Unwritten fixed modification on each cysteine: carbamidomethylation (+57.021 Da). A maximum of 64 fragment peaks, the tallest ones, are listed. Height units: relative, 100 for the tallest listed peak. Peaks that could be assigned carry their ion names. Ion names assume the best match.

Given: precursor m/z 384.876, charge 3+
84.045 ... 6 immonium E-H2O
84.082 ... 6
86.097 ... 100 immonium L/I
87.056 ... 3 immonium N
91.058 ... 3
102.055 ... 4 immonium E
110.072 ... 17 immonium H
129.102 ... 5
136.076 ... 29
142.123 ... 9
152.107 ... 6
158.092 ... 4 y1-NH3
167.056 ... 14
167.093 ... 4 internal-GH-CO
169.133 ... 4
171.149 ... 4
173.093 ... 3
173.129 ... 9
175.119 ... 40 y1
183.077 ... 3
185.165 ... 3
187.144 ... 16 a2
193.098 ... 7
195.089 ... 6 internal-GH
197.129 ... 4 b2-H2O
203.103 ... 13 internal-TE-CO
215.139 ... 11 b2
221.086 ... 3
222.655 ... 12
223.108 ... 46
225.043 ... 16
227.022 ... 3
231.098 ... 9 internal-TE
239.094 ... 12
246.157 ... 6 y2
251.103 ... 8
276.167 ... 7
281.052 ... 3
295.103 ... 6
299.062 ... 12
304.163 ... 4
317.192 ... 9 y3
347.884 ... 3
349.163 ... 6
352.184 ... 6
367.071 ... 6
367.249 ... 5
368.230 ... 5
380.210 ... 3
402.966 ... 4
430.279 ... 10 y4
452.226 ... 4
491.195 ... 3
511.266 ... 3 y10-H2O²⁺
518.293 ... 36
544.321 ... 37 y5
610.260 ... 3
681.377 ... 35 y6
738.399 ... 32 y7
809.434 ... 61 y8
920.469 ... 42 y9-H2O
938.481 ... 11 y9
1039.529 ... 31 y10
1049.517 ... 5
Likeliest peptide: LTEAGHNLAAR
How sure: confident
Mods: none; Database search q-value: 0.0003; Order not fixed by the main ion series: none

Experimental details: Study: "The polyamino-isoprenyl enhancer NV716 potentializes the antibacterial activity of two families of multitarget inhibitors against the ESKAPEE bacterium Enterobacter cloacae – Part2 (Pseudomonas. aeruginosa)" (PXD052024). Sample from Pseudomonas aeruginosa BWHPSA046. Sample conditions: strain: PAO1; material: total cell lysate; extract: streptavidin enrichment of desthiobiotin-clicked proteins. Digestion: trypsin. MS used: Q Exactive Plus. The peak lists were processed by MaxQuant, which moves fragments of known charge to their 1+ m/z.